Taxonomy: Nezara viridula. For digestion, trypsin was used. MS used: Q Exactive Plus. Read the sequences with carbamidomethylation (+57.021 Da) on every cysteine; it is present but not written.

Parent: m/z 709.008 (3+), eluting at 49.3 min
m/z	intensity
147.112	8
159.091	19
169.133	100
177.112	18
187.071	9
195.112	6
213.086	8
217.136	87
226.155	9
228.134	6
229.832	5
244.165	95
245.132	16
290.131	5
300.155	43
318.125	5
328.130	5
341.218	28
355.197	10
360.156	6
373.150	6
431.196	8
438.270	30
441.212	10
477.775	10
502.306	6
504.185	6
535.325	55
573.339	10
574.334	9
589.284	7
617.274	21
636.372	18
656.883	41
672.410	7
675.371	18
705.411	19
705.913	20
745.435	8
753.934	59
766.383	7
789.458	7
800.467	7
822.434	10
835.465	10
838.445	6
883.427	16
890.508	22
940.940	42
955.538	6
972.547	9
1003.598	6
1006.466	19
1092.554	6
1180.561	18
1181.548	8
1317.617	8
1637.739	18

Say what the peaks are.
147.112  y1
244.165  y2
675.371  y7
822.434  y8
1180.561  y11
1317.617  y12
766.383  y14²⁺
883.427  y16²⁺
589.284  y16³⁺
940.940  y17²⁺
1006.466  y18²⁺
245.132  b2
360.156  b3
226.155  y2-H2O
217.136  a2
159.091  immonium W

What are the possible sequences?
LMDSFLTHGDWFTSSGVPK
Conf.: 99%